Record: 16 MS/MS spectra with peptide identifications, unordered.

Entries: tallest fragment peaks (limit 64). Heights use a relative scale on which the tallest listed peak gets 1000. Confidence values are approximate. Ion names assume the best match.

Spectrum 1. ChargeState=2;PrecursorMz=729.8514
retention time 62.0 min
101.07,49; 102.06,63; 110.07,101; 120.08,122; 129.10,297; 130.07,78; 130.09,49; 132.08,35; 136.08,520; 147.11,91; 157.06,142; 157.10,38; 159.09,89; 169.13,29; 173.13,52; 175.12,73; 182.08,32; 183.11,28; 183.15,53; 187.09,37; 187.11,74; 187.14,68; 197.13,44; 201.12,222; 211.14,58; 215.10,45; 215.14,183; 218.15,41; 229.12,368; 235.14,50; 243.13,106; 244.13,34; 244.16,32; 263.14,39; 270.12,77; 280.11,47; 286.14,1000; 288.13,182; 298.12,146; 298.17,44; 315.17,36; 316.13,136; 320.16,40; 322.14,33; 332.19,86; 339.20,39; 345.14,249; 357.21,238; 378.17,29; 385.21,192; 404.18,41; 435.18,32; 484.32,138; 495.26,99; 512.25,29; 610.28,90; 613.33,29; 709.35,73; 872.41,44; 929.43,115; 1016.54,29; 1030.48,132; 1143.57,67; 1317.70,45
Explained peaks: 102.06 (a1), 129.10 (y1-18), 130.09 (y1-17), 136.08 (immonium Y), 147.11 (y1), 159.09 (immonium W), 201.12 (y2-17), 218.15 (y2), 288.13 (a2), 298.12 (b2-18), 315.17 (y3-17), 316.13 (b2), 320.16 (internal GYV), 322.14 (internal TGY), 332.19 (y3), 378.17 (internal YVD), 495.26 (y4), 512.25 (b4-18), 610.28 (y5), 709.35 (y6), 872.41 (y7), 929.43 (y8), 1030.48 (y9), 1143.57 (y10)
Proposed peptide: EWLTGYVDYNAK [99%]
Calculated mass: 1457.6827 Da | Precursor error: +3.8 ppm | Bonds covered: 10 of 11 | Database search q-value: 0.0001 | Residues whose order the peaks leave open: E1-W2

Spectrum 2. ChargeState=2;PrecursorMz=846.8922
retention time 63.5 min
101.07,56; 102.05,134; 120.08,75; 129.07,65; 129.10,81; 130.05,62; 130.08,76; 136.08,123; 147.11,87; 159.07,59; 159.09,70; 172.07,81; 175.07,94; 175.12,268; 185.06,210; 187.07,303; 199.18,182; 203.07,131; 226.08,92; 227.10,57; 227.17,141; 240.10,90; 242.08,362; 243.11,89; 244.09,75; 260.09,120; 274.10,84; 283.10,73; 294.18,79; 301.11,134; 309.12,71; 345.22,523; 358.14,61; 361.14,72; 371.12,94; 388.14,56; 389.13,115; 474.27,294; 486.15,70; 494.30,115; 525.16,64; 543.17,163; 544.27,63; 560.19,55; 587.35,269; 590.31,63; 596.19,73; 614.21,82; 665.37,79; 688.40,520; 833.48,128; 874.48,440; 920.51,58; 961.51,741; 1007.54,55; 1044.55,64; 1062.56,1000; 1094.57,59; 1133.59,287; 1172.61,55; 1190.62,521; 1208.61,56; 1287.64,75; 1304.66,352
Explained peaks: 101.07 (internal GA-28), 102.05 (immonium E), 129.07 (internal GA), 159.07 (internal GE-28), 159.09 (immonium W), 172.07 (internal NG), 175.07 (a2), 175.12 (y1), 185.06 (b2-18), 187.07 (internal GE), 203.07 (b2), 226.08 (internal EN-18), 242.08 (b3-18), 243.11 (internal NGA), 244.09 (internal EN), 260.09 (b3), 274.10 (internal SGE), 283.10 (internal GEN-18), 301.11 (internal GEN), 345.22 (y3), 358.14 (internal GENG), 361.14 (a4), 371.12 (b4-18), 388.14 (internal SGEN), 389.13 (b4), 474.27 (y4), 486.15 (b5-17), 543.17 (b6-17), 560.19 (b6), 587.35 (y5), 614.21 (b7-17), 688.40 (y6), 874.48 (y7), 961.51 (y8), 1044.55 (y9-18), 1062.56 (y9), 1133.59 (y10), 1172.61 (y11-18), 1190.62 (y11), 1287.64 (y12-17), 1304.66 (y12)
Proposed peptide: DSGENGATSWTLEGLR [99%]
Calculated mass: 1691.7751 Da | Precursor error: -3.1 ppm | Bonds covered: 13 of 15 | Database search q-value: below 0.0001 | Residues whose order the peaks leave open: D1-S2, G14-L15

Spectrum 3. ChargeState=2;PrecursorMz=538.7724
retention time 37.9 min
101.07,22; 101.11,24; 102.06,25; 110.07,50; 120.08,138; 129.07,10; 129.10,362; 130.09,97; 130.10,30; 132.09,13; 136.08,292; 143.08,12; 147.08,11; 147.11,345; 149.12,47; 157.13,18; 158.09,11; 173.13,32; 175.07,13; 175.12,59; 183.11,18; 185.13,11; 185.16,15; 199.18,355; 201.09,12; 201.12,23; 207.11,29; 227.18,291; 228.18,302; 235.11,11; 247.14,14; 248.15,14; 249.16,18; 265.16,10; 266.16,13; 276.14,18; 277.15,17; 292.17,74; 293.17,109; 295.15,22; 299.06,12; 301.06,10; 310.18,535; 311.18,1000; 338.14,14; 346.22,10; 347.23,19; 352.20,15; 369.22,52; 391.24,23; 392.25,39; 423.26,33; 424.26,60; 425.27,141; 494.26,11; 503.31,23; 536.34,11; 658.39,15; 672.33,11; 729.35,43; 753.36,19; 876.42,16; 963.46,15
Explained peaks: 102.06 (immonium E), 120.08 (immonium F), 158.09 (y1-17), 173.13 (a2), 175.12 (y1), 183.11 (b2-18), 201.12 (b2), 352.20 (y3-17), 369.22 (y3), 672.33 (y6), 729.35 (y7), 876.42 (y8), 963.46 (y9)
Proposed peptide: LSFGSSEPPR [90%]
Calculated mass: 1075.5298 Da | Precursor error: +0.4 ppm | Bonds covered: 6 of 9 | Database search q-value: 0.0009 | Residues whose order the peaks leave open: S5-E7

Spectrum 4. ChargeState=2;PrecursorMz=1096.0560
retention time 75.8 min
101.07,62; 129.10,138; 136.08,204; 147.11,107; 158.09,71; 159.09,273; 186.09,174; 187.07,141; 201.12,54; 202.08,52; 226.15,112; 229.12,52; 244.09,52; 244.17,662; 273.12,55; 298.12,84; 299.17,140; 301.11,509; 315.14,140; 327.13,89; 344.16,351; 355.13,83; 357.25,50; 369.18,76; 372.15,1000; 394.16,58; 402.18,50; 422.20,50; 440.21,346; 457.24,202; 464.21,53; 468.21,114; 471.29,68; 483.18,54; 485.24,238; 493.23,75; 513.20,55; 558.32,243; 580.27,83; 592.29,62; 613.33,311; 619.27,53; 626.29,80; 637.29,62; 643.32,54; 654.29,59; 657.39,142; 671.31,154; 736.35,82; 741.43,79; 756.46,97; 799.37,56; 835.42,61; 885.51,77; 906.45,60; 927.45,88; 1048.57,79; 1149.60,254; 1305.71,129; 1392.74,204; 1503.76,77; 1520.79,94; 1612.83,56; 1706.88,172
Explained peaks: 101.07 (immonium Q), 129.10 (y1-18), 136.08 (immonium Y), 147.11 (y1), 158.09 (internal NA-28), 159.09 (immonium W), 186.09 (internal NA), 187.07 (b2), 201.12 (internal VT), 202.08 (internal SN), 226.15 (y2-18), 229.12 (internal EV), 244.09 (internal EN), 244.17 (y2), 273.12 (a3), 299.17 (internal NAI), 301.11 (b3), 315.14 (internal WQ), 344.16 (a4), 355.13 (b4-17), 357.25 (y3), 372.15 (b4), 394.16 (internal TYE), 402.18 (internal WQS), 457.24 (a5), 468.21 (b5-17), 471.29 (y4), 485.24 (b5), 493.23 (internal VTYE), 558.32 (y5), 643.32 (a6), 654.29 (b6-17), 657.39 (y6), 671.31 (b6), 756.46 (y7), 799.37 (b7), 885.51 (y8), 1048.57 (y9), 1305.71 (y12), 1392.74 (y13), 1503.76 (y14-17), 1520.79 (y14), 1706.88 (y15)
Proposed peptide: GENAIWQSGVTYEVVSNIPK [99%]
Calculated mass: 2190.0957 Da | Precursor error: +0.8 ppm | Bonds covered: 16 of 19 | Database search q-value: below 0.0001 | Residues whose order the peaks leave open: G1-E2, G9-T11

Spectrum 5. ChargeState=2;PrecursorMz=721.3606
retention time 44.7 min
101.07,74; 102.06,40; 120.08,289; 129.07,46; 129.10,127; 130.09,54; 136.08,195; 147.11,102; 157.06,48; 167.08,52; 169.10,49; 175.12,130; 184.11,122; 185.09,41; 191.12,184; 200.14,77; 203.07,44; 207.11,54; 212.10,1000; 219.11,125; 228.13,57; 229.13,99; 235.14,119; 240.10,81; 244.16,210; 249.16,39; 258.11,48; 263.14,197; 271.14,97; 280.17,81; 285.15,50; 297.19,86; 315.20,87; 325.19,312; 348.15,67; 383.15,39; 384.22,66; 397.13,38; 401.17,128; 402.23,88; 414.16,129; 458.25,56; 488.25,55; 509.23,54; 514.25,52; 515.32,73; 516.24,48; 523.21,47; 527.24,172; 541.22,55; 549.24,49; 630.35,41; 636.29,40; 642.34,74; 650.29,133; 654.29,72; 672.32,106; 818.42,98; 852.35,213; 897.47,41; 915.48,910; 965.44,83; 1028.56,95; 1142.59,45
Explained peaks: 129.10 (y1-18), 130.09 (y1-17), 147.11 (y1), 203.07 (b2), 244.16 (y2), 297.19 (y3-18), 315.20 (y3), 325.19 (internal PNL), 384.22 (y4-18), 397.13 (b4-17), 401.17 (internal PSTD), 402.23 (y4), 414.16 (b4), 509.23 (b5-18), 514.25 (internal PSTDL), 515.32 (y5), 527.24 (b5), 630.35 (y6), 818.42 (y8), 897.47 (y9-18), 915.48 (y9), 1028.56 (y10), 1142.59 (y11)
Proposed peptide: SDPNLPSTDLSAPK [99%]
Calculated mass: 1440.7096 Da | Precursor error: -2.1 ppm | Bonds covered: 11 of 13 | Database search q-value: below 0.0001 | Residues whose order the peaks leave open: S1-D2, S7-T8

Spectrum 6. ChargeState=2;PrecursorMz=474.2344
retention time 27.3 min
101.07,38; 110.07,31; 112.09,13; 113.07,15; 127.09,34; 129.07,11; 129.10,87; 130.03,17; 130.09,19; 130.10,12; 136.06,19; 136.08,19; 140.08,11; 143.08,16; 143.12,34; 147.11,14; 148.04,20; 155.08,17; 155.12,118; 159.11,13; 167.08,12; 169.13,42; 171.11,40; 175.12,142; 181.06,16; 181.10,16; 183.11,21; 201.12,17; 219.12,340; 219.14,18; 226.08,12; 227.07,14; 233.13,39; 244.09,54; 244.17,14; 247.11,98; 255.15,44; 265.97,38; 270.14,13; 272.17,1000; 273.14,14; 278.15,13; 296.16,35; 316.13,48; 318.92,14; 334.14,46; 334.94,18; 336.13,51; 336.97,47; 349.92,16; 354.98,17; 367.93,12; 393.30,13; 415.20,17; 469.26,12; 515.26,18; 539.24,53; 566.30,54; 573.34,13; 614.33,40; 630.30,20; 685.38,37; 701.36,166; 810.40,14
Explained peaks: 101.07 (immonium Q), 112.09 (immonium R-17), 175.12 (y1), 183.11 (b2-64), 219.12 (a2), 244.09 (internal QD), 247.11 (b2), 255.15 (y2-17), 270.14 (b3-64), 272.17 (y2), 316.13 (b3-18), 334.14 (b3), 415.20 (b4-18), 515.26 (y4), 614.33 (y5), 701.36 (y6)
Proposed peptide: M(ox)VSVQDPR [99%]
Calculated mass: 946.4542 Da | Precursor error: +0.0 ppm | Bonds covered: 5 of 7 | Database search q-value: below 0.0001 | Residues whose order the peaks leave open: M1-V2, Q5-D6

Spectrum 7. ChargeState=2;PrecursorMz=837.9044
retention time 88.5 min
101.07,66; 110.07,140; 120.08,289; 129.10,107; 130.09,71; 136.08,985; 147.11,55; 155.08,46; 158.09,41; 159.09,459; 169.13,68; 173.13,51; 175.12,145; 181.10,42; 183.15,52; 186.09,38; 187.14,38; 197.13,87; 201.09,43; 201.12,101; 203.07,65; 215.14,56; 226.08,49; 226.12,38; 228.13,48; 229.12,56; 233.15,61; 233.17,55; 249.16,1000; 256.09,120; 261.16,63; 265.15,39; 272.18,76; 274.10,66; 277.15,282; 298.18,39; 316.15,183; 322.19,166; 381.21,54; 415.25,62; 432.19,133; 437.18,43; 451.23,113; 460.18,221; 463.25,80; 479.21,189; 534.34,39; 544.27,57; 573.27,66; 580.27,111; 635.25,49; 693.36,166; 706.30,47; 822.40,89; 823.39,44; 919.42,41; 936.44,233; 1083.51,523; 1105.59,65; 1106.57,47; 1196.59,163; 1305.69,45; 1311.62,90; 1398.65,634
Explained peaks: 120.08 (immonium F), 136.08 (immonium Y), 158.09 (y1-17), 173.13 (internal IS-28), 175.12 (y1), 201.12 (internal IS), 203.07 (internal SD), 229.12 (internal DI), 233.17 (internal IF-28), 249.16 (a2), 261.16 (internal IF), 277.15 (b2), 316.15 (internal ISD), 322.19 (y2), 451.23 (y3), 479.21 (b4), 580.27 (y4), 693.36 (y5), 822.40 (y6), 919.42 (y7-17), 936.44 (y7), 1083.51 (y8), 1196.59 (y9), 1311.62 (y10), 1398.65 (y11)
Proposed peptide: YISDIFNELEEFR [99%]
Calculated mass: 1673.7937 Da | Precursor error: +0.3 ppm | Bonds covered: 11 of 12 | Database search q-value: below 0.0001 | Residues whose order the peaks leave open: Y1-I2

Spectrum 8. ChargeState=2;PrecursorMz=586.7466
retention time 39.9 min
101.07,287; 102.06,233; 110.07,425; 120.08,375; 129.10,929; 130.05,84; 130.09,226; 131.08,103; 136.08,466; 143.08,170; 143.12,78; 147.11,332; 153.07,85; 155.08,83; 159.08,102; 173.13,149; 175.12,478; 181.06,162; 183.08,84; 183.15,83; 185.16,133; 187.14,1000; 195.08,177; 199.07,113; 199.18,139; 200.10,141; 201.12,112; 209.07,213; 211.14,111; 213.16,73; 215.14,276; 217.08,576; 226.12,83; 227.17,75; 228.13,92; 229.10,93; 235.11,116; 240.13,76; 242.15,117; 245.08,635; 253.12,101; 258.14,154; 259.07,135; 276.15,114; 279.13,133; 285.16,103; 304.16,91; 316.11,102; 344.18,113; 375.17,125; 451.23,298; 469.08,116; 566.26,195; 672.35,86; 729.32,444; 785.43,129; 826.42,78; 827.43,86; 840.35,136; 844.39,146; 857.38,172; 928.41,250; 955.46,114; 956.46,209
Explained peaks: 101.07 (immonium Q), 102.06 (immonium E), 120.08 (immonium F), 136.08 (immonium Y), 175.12 (y1), 217.08 (a2), 245.08 (b2), 304.16 (y2), 316.11 (b3), 451.23 (y3), 566.26 (y4), 729.32 (y5), 840.35 (y6-17), 857.38 (y6), 928.41 (y7)
Proposed peptide: DEAQYDFER [99%]
Calculated mass: 1171.4782 Da | Precursor error: +0.4 ppm | Bonds covered: 7 of 8 | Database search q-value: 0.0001 | Residues whose order the peaks leave open: D1-E2

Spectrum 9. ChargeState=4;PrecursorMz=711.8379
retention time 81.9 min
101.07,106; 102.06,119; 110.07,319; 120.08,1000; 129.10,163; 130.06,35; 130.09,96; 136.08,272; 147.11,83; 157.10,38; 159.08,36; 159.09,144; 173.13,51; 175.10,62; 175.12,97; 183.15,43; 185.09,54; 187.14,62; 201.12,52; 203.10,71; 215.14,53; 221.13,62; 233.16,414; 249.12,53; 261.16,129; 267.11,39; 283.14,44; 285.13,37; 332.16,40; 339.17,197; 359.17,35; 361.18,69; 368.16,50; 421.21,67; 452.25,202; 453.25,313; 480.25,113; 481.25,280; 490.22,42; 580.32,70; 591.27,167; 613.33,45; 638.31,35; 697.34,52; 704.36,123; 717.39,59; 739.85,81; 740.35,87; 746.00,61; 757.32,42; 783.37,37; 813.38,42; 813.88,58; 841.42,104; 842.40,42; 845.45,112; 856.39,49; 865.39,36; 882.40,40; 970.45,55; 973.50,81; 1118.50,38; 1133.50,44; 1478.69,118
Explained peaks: 101.07 (immonium Q), 102.06 (immonium E), 110.07 (immonium H), 120.08 (immonium F), 136.08 (immonium Y), 175.12 (y1), 185.09 (internal TT-18), 187.14 (internal LT-28), 203.10 (internal TT), 215.14 (internal LT), 221.13 (internal TF-28), 233.16 (a2), 249.12 (internal TF), 261.16 (b2), 267.11 (internal EH), 285.13 (internal HF), 361.18 (y3), 421.21 (y7(2+)), 490.22 (y4), 591.27 (y5), 704.36 (y6), 739.85 (y12(2+)), 740.35 (y12(2+)+i), 813.38 (y13(2+)), 813.88 (y13(2+)+i), 841.42 (y7), 970.45 (y8), 1133.50 (y9), 1478.69 (y12)
Proposed peptide: FLTTFTQNEHFPTFYEHLTEGER [99%]
Calculated mass: 2843.3191 Da | Precursor error: +1.2 ppm | Bonds covered: 11 of 22 | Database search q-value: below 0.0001 | Residues whose order the peaks leave open: F1-L2, T3-H10, P12-F14, G21-E22

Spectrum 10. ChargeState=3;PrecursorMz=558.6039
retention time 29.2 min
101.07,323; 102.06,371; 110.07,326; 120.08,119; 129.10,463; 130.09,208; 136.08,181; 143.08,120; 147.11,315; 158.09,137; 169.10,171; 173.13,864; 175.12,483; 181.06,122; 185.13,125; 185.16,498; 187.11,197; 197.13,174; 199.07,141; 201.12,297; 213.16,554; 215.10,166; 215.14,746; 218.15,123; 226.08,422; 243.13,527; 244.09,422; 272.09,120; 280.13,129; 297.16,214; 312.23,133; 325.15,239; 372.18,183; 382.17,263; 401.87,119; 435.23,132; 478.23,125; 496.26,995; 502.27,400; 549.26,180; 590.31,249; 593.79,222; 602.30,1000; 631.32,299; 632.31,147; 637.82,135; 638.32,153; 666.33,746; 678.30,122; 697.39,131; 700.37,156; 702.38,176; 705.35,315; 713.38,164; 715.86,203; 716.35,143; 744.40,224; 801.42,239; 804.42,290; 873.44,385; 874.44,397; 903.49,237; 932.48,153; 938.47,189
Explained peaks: 101.07 (immonium Q), 102.06 (a1), 136.08 (immonium Y), 158.09 (y1-17), 175.12 (y1), 226.08 (b2-18), 244.09 (b2), 325.15 (b3-18), 382.17 (b4-18), 435.23 (y3), 496.26 (y8(2+)), 593.79 (y10-17(2+)), 602.30 (y10(2+)), 637.82 (y11(2+)), 638.32 (y11(2+)+i), 666.33 (y12(2+)), 715.86 (y13(2+))
Proposed peptide: ENVGAPDGQQSRPYR [99%]
Calculated mass: 1672.7917 Da | Precursor error: -1.1 ppm | Bonds covered: 7 of 14 | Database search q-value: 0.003 | Residues whose order the peaks leave open: E1-N2, P6-D7, G8-R12, P13-Y14

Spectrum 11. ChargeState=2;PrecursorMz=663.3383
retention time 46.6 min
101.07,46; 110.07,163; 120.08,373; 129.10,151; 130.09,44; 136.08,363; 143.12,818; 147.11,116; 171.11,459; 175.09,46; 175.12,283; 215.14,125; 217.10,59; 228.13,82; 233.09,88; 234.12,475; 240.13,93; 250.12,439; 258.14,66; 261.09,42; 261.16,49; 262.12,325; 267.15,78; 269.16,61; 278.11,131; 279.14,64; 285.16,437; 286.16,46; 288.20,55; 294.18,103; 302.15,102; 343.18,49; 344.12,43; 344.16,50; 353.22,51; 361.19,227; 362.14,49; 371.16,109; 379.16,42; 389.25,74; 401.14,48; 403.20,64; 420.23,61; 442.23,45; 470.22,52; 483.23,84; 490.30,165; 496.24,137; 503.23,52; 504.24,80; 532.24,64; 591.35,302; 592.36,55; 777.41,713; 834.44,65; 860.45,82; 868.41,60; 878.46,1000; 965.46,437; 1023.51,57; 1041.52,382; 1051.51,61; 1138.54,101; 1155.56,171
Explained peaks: 136.08 (immonium Y), 143.12 (a2), 171.11 (b2), 175.12 (y1), 215.14 (internal TL), 228.13 (internal LN), 250.12 (internal NY-28), 267.15 (b3-18), 278.11 (internal NY), 285.16 (b3), 288.20 (y2), 379.16 (internal NYT), 389.25 (y3), 490.30 (y4), 532.24 (b5-17), 591.35 (y5), 777.41 (y7), 860.45 (y8-18), 878.46 (y8), 1023.51 (y9-18), 1041.52 (y9), 1138.54 (y10-17), 1155.56 (y10)
Proposed peptide: GLNYTDATTTLR [99%]
Calculated mass: 1324.6623 Da | Precursor error: -0.2 ppm | Bonds covered: 9 of 11 | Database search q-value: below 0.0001 | Residues whose order the peaks leave open: G1-L2, D6-A7

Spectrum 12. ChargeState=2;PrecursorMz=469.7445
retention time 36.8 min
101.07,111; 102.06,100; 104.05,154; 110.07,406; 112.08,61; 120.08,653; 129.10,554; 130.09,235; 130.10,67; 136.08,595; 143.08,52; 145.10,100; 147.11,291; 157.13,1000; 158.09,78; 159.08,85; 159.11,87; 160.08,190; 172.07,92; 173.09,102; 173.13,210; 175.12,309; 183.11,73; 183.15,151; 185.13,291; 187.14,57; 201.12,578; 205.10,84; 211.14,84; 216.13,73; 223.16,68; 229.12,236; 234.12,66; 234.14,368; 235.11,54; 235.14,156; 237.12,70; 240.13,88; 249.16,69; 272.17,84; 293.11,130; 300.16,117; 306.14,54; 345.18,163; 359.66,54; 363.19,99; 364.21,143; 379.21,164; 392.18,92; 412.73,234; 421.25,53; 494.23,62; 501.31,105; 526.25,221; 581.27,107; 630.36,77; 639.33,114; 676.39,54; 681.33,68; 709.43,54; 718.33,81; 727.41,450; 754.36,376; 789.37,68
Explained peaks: 102.06 (immonium E), 129.10 (y1-18), 130.09 (y1-17), 136.08 (immonium Y), 147.11 (y1), 157.13 (a2), 185.13 (b2), 216.13 (y2-18), 234.14 (y2), 300.16 (b3), 345.18 (y3-18), 363.19 (y3), 392.18 (internal DIY), 526.25 (y4), 639.33 (y5), 754.36 (y6)
Proposed peptide: ALDIYESK [99%]
Calculated mass: 937.4757 Da | Precursor error: -1.3 ppm | Bonds covered: 6 of 7 | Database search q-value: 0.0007 | Residues whose order the peaks leave open: A1-L2

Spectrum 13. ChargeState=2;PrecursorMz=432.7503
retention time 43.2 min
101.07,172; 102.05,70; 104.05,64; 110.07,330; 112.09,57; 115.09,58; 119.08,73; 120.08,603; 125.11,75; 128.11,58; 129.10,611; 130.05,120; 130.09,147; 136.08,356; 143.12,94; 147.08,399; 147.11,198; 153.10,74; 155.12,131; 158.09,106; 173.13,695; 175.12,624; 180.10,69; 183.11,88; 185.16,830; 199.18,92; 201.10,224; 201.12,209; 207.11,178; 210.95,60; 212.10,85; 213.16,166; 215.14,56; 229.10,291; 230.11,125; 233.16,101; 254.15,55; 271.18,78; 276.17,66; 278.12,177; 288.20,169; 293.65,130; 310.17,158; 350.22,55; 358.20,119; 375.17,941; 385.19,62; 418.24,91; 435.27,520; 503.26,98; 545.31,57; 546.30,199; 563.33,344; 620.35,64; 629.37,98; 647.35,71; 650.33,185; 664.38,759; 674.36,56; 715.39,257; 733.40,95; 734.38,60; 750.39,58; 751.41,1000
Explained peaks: 101.07 (immonium Q), 112.09 (immonium R-17), 120.08 (immonium F), 158.09 (y1-17), 173.13 (a2), 175.12 (y1), 183.11 (b2-18), 201.12 (b2), 212.10 (internal TQ-18), 230.11 (internal TQ), 271.18 (y2-17), 288.20 (y2), 418.24 (y3-17), 435.27 (y3), 546.30 (y4-17), 563.33 (y4), 647.35 (y5-17), 664.38 (y5), 733.40 (y6-18), 734.38 (y6-17), 751.41 (y6)
Proposed peptide: LSTQFLR [99%]
Calculated mass: 863.4865 Da | Precursor error: -0.5 ppm | Bonds covered: 6 of 6 | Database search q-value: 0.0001 | Residues whose order the peaks leave open: none

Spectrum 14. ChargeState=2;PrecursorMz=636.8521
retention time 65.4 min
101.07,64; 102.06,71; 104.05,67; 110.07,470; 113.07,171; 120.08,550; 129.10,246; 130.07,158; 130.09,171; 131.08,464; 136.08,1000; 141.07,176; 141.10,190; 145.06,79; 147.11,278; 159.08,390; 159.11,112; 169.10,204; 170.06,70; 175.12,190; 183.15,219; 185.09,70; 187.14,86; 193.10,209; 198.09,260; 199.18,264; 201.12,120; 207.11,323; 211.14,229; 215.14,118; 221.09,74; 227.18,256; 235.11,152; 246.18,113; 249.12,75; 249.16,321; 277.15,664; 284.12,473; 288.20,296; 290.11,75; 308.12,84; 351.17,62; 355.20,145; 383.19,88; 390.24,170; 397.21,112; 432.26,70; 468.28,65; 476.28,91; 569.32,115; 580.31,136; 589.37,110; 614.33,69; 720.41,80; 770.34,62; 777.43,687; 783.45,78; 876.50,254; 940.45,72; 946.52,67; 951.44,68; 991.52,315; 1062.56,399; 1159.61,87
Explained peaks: 104.05 (immonium M), 175.12 (y1), 183.15 (a2), 211.14 (b2), 284.12 (internal PAD), 288.20 (y2), 383.19 (internal PADV), 397.21 (b4), 476.28 (y4), 580.31 (y11(2+)), 589.37 (y5), 720.41 (y6), 777.43 (y7), 876.50 (y8), 991.52 (y9), 1062.56 (y10), 1159.61 (y11)
Proposed peptide: LPADVGMLTSLR [99%]
Calculated mass: 1271.6908 Da | Precursor error: -0.9 ppm | Bonds covered: 10 of 11 | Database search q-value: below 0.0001 | Residues whose order the peaks leave open: T9-S10

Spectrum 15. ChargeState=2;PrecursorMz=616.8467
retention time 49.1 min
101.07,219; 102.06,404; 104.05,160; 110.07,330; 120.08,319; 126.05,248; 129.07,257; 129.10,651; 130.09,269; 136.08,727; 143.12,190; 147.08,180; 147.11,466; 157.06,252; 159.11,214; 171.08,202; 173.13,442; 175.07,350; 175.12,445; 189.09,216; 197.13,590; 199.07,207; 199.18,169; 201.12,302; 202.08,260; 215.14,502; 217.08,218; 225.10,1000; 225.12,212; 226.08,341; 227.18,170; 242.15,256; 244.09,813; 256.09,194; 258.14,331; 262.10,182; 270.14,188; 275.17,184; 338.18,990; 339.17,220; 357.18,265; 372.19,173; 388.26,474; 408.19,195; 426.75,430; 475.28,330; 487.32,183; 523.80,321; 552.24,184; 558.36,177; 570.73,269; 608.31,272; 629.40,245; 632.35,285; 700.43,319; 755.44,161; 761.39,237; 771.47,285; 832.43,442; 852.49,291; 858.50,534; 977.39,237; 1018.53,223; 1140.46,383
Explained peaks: 101.07 (immonium Q), 129.10 (y1-18), 130.09 (y1-17), 147.08 (a2), 147.11 (y1), 157.06 (b2-18), 175.07 (b2), 242.15 (internal AAV), 244.09 (b3-18), 258.14 (y2-17), 262.10 (b3), 275.17 (y2), 357.18 (b4-18), 388.26 (y3), 487.32 (y4), 558.36 (y5), 629.40 (y6), 700.43 (y7), 771.47 (y8), 858.50 (y9)
Proposed peptide: SSSLSAAAAVLQK [99%]
Calculated mass: 1231.6772 Da | Precursor error: +1.3 ppm | Bonds covered: 11 of 12 | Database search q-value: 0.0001 | Residues whose order the peaks leave open: none

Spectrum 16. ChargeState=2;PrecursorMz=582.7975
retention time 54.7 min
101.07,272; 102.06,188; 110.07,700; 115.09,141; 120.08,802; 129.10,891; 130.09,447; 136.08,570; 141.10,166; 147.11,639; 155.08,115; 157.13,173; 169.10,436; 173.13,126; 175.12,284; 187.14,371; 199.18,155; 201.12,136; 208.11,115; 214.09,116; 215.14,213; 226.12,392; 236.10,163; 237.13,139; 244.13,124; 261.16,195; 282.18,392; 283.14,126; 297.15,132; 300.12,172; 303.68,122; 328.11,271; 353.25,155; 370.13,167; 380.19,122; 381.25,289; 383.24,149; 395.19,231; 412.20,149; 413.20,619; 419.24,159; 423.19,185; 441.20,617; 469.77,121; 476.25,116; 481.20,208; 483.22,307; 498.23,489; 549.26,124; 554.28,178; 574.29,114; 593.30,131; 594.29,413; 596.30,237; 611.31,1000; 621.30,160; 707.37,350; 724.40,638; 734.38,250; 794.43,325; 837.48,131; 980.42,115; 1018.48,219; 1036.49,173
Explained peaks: 102.06 (immonium E), 120.08 (immonium F), 175.12 (y1), 300.12 (b3-18), 413.20 (b4-18), 419.24 (y3), 574.29 (precursor-17(2+)), 621.30 (y5), 734.38 (y6)
Proposed peptide: TSEILSDFPR [90%]
Calculated mass: 1163.5823 Da | Precursor error: -1.5 ppm | Bonds covered: 4 of 9 | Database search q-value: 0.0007 | Residues whose order the peaks leave open: T1-I4, S6-D7, F8-P9

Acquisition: The sample was sourced from Drosophila melanogaster. Digested with trypsin. Measured on Q Exactive (HCD).